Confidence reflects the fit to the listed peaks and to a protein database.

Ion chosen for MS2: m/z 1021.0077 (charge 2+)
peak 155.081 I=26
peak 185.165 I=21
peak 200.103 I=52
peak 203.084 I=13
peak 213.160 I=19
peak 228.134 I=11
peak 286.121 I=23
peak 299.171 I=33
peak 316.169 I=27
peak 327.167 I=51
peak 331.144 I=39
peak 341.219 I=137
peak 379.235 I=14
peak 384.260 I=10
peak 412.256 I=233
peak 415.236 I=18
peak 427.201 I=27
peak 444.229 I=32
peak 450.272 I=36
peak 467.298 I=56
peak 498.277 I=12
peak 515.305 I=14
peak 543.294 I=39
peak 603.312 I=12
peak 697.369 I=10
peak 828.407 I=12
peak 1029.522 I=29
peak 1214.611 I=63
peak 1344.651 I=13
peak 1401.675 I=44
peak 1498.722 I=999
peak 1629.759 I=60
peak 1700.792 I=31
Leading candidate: LVQAMPGMPSPVTEAEVER (99%)
Modified residues: none; Molecular formula: C87H145N23O29S2; Explained intensity: 85%; Backbone bonds with an ion: 9 of 18; Protein: Putative Pyridoxamine 5'-phosphate oxidase (NVIE_028830, A0A060HNV4); Neutral mass: 2040.001 Da; Residues whose order the peaks leave open: L1-V2, P9-S10, P11-E14, A15-R19
Labelled peaks: 155.081 -> PG internal, 185.165 -> a2, 200.103 -> QA internal, 203.084 -> AM internal, 213.160 -> b2, 228.134 -> VQ internal, 286.121 -> MPG internal, 299.171 -> VQA internal, 331.144 -> QAM internal, 341.219 -> b3, 384.260 -> a4, 412.256 -> b4, 515.305 -> a5, 543.294 -> b5, 603.312 -> y5, 697.369 -> b7, 828.407 -> b8, 1029.522 -> y9, 1344.651 -> y12, 1401.675 -> y13, 1498.722 -> y14, 1629.759 -> y15, 1700.792 -> y16

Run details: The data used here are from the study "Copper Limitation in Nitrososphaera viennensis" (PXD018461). Sampled organism(s): Nitrososphaera viennensis EN76. The sample was digested using trypsin. The spectra were recorded on Q Exactive Plus. Charge deconvolution was applied to those fragments whose charge was readable.